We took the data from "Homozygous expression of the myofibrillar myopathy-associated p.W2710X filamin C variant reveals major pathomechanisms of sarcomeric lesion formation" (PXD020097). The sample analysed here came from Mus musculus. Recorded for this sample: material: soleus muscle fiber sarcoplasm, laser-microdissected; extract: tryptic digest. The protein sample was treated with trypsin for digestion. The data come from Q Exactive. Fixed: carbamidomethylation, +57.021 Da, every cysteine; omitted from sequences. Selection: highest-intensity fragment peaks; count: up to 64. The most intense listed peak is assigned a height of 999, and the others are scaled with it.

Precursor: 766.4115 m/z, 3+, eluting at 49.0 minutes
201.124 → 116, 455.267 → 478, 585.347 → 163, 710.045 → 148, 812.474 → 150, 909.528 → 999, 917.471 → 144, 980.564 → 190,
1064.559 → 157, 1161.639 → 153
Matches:
- VAPEEHPTLLTEAPLNPKANR - about even
Precursor neutral mass: 2296.213 Da
Peaks accounted for:
455.267: y8++
585.347: y5
812.474: y7
909.528: y8
980.564: y9